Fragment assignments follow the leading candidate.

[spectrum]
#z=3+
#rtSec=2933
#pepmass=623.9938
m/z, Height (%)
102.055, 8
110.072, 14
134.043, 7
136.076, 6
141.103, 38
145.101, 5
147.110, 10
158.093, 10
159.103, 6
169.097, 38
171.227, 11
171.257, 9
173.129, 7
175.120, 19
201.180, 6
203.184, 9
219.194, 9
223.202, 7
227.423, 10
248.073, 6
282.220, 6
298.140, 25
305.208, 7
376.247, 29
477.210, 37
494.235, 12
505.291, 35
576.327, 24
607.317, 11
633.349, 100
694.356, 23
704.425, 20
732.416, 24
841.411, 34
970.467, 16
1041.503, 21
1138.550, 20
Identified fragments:
mz,ion
175.120,y1 +R
494.235,y3 +W(diox)T
607.317,y4 +I
694.356,y5 +S
841.411,y6 +F
970.467,y7 +E
1041.503,y8 +A
1138.550,y9 +P
376.247,b1 +(itraq8)-A
505.291,b2 +E
576.327,b3 +A
633.349,b4 +G
732.416,b5 +V
158.093,y1-NH3
477.210,y3-NH3
704.425,a5
141.103,PA-CO internal
169.097,PA internal
298.140,PAE internal
102.055,Imm-E
Potential peptides: {"(itraq8)-AEAGVPAEFSIW(diox)TR": 0.90}
Mods: an iTRAQ 8-plex tag on the N-terminus and dioxidation on W12 | Elemental formula: C77[13C]7H128N21[15N]O26 | Monoisotopic mass: 1868.9575 Da | Precursor mass error: +1.1 ppm | Matched intensity: 80% | Cleavages seen: 12 of 13 | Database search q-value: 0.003 | Protein: Filamin A (FLNA, A0A452E7C9) | Protein's organism: Capra hircus | Precursor neutral mass: 1868.960 Da | Residues the ladder does not order: W12-T13

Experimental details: Sample organism: Capra hircus. Recorded for this sample: strain: Anhui white goat; material: ovary; itraq mix: prepubertal and pubertal ovaries. Protein cleavage by trypsin. These spectra were measured on Q Exactive HF.